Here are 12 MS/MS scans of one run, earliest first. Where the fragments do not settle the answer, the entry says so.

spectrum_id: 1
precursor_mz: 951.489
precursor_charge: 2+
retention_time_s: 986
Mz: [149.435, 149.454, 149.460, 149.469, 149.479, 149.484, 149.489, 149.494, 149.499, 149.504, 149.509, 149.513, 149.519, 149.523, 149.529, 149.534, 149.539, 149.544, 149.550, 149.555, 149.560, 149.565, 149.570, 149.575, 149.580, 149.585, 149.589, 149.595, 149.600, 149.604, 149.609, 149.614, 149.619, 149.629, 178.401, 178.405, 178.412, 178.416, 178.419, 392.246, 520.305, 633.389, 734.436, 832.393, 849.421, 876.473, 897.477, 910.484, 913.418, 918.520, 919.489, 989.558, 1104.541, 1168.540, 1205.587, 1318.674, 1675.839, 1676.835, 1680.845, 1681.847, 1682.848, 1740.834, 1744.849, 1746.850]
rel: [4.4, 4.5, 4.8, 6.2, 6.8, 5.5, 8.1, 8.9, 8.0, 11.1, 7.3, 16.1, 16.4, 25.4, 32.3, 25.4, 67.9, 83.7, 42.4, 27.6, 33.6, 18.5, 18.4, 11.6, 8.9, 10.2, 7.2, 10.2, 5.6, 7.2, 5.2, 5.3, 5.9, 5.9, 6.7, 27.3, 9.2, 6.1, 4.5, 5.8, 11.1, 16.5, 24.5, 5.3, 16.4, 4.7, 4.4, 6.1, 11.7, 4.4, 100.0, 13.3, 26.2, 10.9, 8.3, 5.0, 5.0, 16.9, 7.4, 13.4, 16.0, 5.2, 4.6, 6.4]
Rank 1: (+304.21)-SGALTPSAPPGPEM(+15.99)NR
ID confidence: likely, 65%
Alternative assignments: (+304.21)-SGALTPSAPP(+15.99)GPEMNR (unlikely, 10%)
Precursor neutral mass: 1900.963 Da
Annotated peaks, assuming the first:
* 392.246 = b1
* 520.305 = b3
* 633.389 = b4
* 734.436 = b5
* 849.421 = y8-CH4SO
* 913.418 = y8
* 918.520 = b7
* 919.489 = parent-CH4SO(2+)
* 989.558 = b8
* 1104.541 = y11-CH4SO
* 1168.540 = y11
* 1205.587 = y12-CH4SO
* 1318.674 = y13-CH4SO

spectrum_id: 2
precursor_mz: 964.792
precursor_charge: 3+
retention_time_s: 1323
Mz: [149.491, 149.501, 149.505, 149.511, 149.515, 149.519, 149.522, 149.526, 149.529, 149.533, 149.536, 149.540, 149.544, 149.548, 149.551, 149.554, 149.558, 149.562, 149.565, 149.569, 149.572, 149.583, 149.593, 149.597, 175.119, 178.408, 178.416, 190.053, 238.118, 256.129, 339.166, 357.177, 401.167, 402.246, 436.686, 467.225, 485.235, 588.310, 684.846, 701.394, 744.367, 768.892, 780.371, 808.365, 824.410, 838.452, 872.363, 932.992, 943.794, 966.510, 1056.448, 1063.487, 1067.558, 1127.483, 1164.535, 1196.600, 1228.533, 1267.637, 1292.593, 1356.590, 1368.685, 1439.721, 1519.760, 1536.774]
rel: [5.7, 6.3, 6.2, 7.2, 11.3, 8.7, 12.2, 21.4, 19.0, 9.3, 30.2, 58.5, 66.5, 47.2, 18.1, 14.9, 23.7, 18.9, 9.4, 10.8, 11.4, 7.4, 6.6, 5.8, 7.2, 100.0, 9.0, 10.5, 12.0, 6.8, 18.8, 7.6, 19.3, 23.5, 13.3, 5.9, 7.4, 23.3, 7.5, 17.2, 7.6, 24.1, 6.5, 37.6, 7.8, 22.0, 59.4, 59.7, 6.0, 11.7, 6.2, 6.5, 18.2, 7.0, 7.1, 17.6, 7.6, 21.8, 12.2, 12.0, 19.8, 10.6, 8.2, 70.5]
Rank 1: (+304.21)-M(+15.99)MC(+57.02)GAPSATQ(+0.98)PATAETQHIADQVR
ID confidence: probable, 90%
Formula: C112[13C]7H195N33[15N]2O42S3
From protein: Cystatin-B (CSTB, P04080)
Precursor neutral mass: 2891.354 Da
Annotated peaks:
* 175.119 = y1
* 238.118 = int(APS-H2O)
* 256.129 = int(APS)
* 357.177 = int(PSAT)
* 402.246 = y3
* 588.310 = y5
* 684.846 = y12(2+)
* 701.394 = y6
* 768.892 = y14(2+)
* 824.410 = y15-H2O(2+)
* 838.452 = y7
* 966.510 = y8
* 1067.558 = y9
* 1196.600 = y10
* 1267.637 = y11
* 1292.593 = b10-CH4SO
* 1356.590 = b10
* 1368.685 = y12
* 1439.721 = y13
* 1519.760 = y14-NH3
* 1536.774 = y14

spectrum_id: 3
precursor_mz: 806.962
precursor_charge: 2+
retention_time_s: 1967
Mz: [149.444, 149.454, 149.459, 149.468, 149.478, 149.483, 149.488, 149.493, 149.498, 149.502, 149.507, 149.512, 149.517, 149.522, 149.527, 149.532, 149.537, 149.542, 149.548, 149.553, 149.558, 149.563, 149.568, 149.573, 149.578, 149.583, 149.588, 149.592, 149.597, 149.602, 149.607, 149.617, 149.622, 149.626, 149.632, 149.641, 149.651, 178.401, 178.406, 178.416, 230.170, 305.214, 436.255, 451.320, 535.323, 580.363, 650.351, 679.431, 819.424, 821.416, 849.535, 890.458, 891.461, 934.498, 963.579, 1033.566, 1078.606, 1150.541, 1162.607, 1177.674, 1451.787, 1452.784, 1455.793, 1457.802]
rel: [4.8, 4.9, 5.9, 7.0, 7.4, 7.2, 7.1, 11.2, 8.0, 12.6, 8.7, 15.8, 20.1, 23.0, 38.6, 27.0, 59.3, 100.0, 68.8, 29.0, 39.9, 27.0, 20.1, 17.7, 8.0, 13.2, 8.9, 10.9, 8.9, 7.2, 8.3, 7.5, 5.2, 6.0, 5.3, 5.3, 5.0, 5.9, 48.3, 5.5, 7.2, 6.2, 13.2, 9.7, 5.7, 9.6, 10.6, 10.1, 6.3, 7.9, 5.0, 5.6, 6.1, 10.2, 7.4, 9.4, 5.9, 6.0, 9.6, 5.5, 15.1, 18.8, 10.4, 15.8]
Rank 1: (+304.21)-MVDNGIVEK(+304.21)
ID confidence: probable, 90%
Formula: C58[13C]14H123N13[15N]4O21S
From protein: Rap1 GTPase-GDP dissociation stimulator 1 (RAP1GDS1, P52306)
Precursor neutral mass: 1611.909 Da
Annotated peaks:
* 305.214 = tag ion
* 436.255 = b1
* 451.320 = y1
* 535.323 = b2
* 580.363 = y2
* 650.351 = b3
* 679.431 = y3
* 821.416 = b5
* 849.535 = y5
* 934.498 = b6
* 963.579 = y6
* 1033.566 = b7
* 1078.606 = y7
* 1162.607 = b8
* 1177.674 = y8

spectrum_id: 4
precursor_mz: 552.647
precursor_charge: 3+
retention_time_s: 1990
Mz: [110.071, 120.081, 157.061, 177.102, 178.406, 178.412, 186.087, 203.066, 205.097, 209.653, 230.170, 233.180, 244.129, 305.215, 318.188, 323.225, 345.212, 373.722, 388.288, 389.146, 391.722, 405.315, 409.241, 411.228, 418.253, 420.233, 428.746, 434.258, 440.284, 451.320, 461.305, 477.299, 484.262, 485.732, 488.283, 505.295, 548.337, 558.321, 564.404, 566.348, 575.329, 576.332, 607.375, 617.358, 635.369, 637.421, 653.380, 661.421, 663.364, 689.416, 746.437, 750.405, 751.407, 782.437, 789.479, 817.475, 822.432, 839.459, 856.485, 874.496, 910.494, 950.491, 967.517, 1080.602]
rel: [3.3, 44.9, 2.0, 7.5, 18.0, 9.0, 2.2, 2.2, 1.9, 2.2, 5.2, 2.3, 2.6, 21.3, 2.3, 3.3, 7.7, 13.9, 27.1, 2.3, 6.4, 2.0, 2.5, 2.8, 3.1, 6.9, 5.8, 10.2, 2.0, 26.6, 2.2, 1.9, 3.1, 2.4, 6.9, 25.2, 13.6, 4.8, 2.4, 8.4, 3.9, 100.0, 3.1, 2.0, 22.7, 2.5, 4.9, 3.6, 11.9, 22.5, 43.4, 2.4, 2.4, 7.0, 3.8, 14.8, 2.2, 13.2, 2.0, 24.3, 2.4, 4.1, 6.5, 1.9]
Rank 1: (+304.21)-EAALGAGFSD(-18.01)K(+304.21)
ID confidence: possible, 50%
Alternative assignments: (+304.21)-EAALGAGFS(-18.01)DK(+304.21) (possible, 40%)
From protein: Trifunctional enzyme subunit beta, mitochondrial (HADHB, P55084)
Precursor neutral mass: 1654.919 Da
Annotated peaks, assuming the first:
* 120.081 = imm(F)
* 177.102 = int(GF-CO)
* 186.087 = int(GAG)
* 205.097 = int(GF)
* 305.215 = tag ion
* 318.188 = y3(2+)
* 389.146 = int(GFSD(-18.01))
* 391.722 = y4(2+)
* 411.228 = y5-H2O(2+)
* 420.233 = y5(2+)
* 434.258 = b1
* 451.320 = y1
* 477.299 = a2
* 484.262 = y7(2+)
* 505.295 = b2
* 548.337 = y2
* 558.321 = b3-H2O
* 576.332 = b3
* 617.358 = y3-H2O
* 635.369 = y3
* 661.421 = a4
* 689.416 = b4
* 746.437 = b5
* 782.437 = y4
* 789.479 = a6
* 817.475 = b6
* 822.432 = y5-NH3
* 839.459 = y5
* 856.485 = b7-H2O
* 874.496 = b7
* 910.494 = y6
* 950.491 = y7-NH3
* 967.517 = y7
* 1080.602 = y8

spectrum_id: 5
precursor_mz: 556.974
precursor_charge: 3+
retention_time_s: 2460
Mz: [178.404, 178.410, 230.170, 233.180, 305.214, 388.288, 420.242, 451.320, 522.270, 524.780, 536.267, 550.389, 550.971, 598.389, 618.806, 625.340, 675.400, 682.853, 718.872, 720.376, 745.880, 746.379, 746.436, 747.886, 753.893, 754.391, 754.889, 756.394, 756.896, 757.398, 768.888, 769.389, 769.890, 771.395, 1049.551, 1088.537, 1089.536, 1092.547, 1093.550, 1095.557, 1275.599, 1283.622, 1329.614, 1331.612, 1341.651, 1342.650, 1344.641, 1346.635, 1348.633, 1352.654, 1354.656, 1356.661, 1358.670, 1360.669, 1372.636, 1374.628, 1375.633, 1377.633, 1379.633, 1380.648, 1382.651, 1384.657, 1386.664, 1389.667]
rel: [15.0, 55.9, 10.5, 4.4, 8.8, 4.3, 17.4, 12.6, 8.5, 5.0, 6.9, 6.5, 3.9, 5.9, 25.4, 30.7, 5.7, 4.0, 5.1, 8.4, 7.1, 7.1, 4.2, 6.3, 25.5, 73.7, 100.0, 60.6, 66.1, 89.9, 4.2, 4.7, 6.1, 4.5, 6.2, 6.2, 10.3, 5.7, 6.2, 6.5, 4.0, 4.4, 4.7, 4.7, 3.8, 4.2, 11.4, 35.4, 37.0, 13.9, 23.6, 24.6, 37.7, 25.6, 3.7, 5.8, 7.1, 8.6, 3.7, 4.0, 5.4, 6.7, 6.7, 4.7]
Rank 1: no peptide assigned
Precursor neutral mass: 1667.900 Da

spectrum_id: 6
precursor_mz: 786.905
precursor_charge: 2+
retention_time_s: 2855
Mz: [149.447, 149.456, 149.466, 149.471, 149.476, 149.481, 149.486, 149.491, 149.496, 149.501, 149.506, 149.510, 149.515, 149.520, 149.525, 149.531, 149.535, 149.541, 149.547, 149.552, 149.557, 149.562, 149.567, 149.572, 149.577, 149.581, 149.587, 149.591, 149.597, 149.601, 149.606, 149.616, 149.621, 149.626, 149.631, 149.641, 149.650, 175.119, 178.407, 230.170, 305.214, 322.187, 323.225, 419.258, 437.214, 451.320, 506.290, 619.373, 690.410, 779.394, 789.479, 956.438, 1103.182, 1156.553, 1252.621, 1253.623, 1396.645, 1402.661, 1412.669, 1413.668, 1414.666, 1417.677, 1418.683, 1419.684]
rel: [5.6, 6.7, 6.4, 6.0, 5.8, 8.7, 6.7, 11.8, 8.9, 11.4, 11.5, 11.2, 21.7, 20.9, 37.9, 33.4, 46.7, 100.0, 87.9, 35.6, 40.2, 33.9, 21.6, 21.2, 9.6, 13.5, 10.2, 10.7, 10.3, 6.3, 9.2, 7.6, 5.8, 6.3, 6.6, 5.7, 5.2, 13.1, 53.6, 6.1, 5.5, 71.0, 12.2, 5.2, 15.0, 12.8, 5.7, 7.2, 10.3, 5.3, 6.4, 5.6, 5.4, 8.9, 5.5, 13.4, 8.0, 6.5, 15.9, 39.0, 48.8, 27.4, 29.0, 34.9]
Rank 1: (+304.21)-NSLAVTMDDFR
ID confidence: probable, 90%
Formula: C61[13C]7H110N16[15N]2O22S
From protein: Transitional endoplasmic reticulum ATPase (VCP, P55072)
Precursor neutral mass: 1571.795 Da
Annotated peaks:
* 175.119 = y1
* 305.214 = tag ion
* 322.187 = y2
* 419.258 = b1
* 437.214 = y3
* 506.290 = b2
* 619.373 = b3
* 690.410 = b4
* 789.479 = b5

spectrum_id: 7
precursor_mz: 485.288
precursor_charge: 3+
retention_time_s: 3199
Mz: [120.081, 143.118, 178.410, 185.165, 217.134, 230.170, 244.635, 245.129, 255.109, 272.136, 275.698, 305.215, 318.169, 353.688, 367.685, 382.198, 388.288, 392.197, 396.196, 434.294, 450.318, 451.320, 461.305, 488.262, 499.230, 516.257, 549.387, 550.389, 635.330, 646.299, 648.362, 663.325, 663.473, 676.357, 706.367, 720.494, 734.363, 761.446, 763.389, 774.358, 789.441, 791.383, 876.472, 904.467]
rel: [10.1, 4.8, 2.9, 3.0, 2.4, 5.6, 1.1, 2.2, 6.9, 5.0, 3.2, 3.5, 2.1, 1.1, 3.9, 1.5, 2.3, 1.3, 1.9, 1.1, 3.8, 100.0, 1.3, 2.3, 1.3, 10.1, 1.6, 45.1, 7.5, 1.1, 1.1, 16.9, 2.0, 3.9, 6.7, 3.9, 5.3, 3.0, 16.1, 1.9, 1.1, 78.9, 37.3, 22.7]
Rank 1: DRPFFAGLVK(+304.21)
ID confidence: confident, 99%
Formula: C63[13C]7H109N15[15N]2O16
Precursor neutral mass: 1452.842 Da
Annotated peaks:
* 120.081 = imm(F)
* 217.134 = int(PF-CO)
* 245.129 = int(PF)
* 255.109 = b2-NH3
* 272.136 = b2
* 275.698 = y2(2+)
* 305.215 = tag ion
* 367.685 = b6(2+)
* 392.197 = int(PFF)
* 396.196 = b7(2+)
* 434.294 = y1-NH3
* 451.320 = y1
* 488.262 = a4
* 499.230 = b4-NH3
* 516.257 = b4
* 550.389 = y2
* 635.330 = a5
* 646.299 = b5-NH3
* 663.325 = b5
* 663.473 = y3
* 706.367 = a6
* 720.494 = y4
* 734.363 = b6
* 763.389 = a7
* 774.358 = b7-NH3
* 791.383 = b7
* 876.472 = a8
* 904.467 = b8

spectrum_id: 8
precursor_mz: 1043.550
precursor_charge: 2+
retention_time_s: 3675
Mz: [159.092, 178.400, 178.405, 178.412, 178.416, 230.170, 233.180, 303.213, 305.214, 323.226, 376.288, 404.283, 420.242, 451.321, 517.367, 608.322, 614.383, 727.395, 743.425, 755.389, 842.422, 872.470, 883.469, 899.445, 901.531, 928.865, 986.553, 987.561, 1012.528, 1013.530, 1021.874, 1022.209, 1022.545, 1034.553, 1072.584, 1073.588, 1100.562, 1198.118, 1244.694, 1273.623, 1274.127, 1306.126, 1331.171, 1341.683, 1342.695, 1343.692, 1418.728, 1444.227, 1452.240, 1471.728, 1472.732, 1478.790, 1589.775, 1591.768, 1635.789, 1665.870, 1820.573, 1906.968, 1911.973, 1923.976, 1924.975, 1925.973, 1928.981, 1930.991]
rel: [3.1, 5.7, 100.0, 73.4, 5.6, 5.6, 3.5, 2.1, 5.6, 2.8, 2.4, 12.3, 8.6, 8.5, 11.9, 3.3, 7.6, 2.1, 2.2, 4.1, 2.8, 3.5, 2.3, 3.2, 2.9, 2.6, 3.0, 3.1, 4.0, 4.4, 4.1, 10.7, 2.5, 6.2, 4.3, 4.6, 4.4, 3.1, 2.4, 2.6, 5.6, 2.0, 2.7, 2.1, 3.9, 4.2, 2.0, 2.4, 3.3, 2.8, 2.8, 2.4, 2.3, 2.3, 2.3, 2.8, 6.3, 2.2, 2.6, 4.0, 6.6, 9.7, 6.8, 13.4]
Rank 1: (+304.21)-DTSFSGLSLEEYK(+304.21) via the M+2 peak
ID confidence: probable, 90%
Formula: C81[13C]14H148N16[15N]4O31
From protein: Ubiquinol-cytochrome c reductase complex assembly factor 2 (UQCC2, Q9BRT2)
Precursor neutral mass: 2085.085 Da (M+2 peak)
Annotated peaks:
* 305.214 = tag ion
* 420.242 = b1
* 451.321 = y1
* 608.322 = b3
* 614.383 = y2
* 727.395 = a4
* 743.425 = y3
* 755.389 = b4
* 842.422 = b5
* 872.470 = y4
* 899.445 = b6
* 1012.528 = b7
* 1013.530 = b7 13C
* 1072.584 = y6
* 1073.588 = y6 13C
* 1341.683 = b10
* 1342.695 = b10 13C
* 1343.692 = b10 13C2

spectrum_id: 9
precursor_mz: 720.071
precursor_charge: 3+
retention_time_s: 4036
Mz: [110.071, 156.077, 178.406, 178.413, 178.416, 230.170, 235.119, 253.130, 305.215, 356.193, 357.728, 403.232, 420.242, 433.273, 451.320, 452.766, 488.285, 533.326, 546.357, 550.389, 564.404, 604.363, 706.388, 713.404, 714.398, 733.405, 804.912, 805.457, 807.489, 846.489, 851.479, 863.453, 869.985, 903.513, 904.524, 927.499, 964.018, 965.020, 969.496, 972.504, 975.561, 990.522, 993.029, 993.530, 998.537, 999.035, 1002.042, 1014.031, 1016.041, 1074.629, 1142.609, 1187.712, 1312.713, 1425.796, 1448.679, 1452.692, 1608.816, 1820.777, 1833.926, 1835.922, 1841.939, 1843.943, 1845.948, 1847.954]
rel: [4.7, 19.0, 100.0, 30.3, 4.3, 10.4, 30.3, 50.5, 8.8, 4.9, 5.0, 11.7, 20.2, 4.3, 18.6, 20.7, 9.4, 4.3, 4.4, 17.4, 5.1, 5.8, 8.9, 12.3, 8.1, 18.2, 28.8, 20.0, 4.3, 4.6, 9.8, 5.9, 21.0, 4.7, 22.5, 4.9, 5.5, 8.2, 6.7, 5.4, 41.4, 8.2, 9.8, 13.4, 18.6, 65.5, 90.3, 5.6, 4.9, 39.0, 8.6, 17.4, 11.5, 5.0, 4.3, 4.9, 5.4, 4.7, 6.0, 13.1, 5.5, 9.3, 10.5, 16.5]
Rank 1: (+304.21)-DLAEIGIAVGNNDVK(+304.21), carrying a sodium ion in place of a proton (+21.982 Da) at an undetermined site
ID confidence: probable, 90%
From protein: Kinesin-1 heavy chain (KIF5B, P33176)
Precursor neutral mass: 2157.191 Da
Annotated peaks:
* 305.215 = tag ion
* 420.242 = b1
* 451.320 = y1
* 533.326 = b2
* 550.389 = y2
* 604.363 = b3
* 713.404 = y11(2+)
* 714.398 = parent-NH3(3+)
* 733.405 = b4
* 846.489 = b5
* 869.985 = y14(2+)
* 903.513 = b6
* 972.504 = y6
* 1142.609 = y8
* 1312.713 = y10
* 1425.796 = y11
* 1608.816 = b13

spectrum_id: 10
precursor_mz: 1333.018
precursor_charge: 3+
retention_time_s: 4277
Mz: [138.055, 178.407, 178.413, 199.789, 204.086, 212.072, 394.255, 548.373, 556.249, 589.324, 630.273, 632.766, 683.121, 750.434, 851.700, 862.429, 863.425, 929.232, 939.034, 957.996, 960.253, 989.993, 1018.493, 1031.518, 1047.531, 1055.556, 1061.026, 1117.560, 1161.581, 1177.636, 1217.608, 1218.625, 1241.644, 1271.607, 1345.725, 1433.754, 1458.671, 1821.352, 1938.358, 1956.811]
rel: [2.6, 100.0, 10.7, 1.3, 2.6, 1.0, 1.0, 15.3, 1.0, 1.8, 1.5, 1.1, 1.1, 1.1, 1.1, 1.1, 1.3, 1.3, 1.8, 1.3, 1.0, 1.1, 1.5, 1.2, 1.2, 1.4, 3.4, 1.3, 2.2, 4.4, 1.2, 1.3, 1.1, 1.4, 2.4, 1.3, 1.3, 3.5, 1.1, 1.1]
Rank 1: (+304.21)-FGAYM(+15.99)QVHIQNDGPVTIELESPAPGTATSDPK(+304.21) via the M+2 peak
ID confidence: unlikely, 35%
Alternative assignments: (+304.21)-FGAYM(+15.99)QVHIQN(+0.98)DGPVTIELESPAPGTATSDPK(+304.21) via the M+1 peak (unlikely, 15%); (+304.21)-FGAYM(+15.99)QVHIQ(+0.98)NDGPVTIELESPAPGTATSDPK(+304.21) via the M+1 peak (unlikely, 5%)
Precursor neutral mass: 3996.032 Da (M+2 peak)
Annotated peaks, assuming the first:
* 548.373 = y2
* 589.324 = y9(2+)
* 750.434 = y4
* 1018.493 = b6
* 1031.518 = b16-NH3(2+)
* 1117.560 = b7
* 1177.636 = y9
* 1217.608 = b19(2+)
* 1241.644 = y22-H2O(2+)
* 1345.725 = y11

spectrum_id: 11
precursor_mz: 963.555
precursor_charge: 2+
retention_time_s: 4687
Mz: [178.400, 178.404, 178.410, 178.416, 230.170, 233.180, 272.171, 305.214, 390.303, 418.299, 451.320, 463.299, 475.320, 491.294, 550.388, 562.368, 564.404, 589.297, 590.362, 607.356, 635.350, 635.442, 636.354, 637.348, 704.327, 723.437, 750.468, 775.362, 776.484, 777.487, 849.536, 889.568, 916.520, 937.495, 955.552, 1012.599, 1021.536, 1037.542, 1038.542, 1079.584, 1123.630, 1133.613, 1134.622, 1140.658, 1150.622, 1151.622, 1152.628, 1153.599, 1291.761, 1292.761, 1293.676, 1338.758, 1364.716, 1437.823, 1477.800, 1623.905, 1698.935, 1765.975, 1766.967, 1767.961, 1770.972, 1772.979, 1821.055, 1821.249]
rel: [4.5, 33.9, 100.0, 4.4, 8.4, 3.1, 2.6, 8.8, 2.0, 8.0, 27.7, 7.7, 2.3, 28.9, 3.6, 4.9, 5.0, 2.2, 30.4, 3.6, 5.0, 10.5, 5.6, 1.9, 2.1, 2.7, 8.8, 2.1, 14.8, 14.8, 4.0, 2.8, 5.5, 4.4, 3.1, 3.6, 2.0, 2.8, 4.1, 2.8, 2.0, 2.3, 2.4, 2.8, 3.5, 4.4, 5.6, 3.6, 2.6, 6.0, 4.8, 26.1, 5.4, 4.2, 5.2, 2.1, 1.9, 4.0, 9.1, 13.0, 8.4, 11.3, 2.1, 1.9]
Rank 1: (+304.21)-LGC(+57.02)PGFTLPEVK(+304.21)
ID confidence: probable, 90%
Formula: C76[13C]14H146N16[15N]4O23S
From protein: Glutamate--cysteine ligase catalytic subunit (GCLC, P48506)
Precursor neutral mass: 1925.095 Da
Annotated peaks:
* 305.214 = tag ion
* 390.303 = a1
* 418.299 = b1
* 451.320 = y1
* 475.320 = b2
* 550.388 = y2
* 607.356 = a3
* 635.350 = b3
* 776.484 = y4
* 777.487 = y4 13C
* 889.568 = y5
* 1037.542 = b7
* 1150.622 = b8
* 1151.622 = b8 13C
* 1152.628 = b8 13C2
* 1291.761 = y9

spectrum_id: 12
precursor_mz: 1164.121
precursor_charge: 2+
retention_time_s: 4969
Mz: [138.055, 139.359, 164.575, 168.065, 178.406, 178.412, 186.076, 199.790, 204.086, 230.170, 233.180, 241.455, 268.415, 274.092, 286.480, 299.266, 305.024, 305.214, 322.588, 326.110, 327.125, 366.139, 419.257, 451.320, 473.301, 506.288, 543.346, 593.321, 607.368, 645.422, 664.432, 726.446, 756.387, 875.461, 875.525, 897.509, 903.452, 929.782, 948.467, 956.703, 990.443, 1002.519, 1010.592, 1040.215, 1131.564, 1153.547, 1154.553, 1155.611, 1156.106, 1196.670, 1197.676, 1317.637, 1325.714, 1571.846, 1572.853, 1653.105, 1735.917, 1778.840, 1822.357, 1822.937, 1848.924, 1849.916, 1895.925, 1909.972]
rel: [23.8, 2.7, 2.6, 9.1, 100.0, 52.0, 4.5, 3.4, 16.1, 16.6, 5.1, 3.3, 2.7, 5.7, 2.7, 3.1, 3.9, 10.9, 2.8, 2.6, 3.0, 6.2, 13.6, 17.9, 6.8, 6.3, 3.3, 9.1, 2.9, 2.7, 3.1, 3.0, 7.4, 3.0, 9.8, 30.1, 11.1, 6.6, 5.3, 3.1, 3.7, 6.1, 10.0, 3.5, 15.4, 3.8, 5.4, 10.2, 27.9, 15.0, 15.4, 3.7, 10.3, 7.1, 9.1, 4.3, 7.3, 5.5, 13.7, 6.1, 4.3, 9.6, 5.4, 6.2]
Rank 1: no confident match
Precursor neutral mass: 2326.227 Da

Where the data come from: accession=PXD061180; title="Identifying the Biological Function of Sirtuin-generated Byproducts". Origin (species): Homo sapiens. Sample details: strain: HCT116; material: cell lysate; extract: soluble fraction after 48-58 °C heat gradient; multiplexed treatments: water control, O-acetyl-ADP-ribose, ADP-ribose, nicotinamide, NAD, AMP (1 mM each). Protein digestion was performed with trypsin. MS/MS on Orbitrap Fusion Lumos, fragmentation by HCD.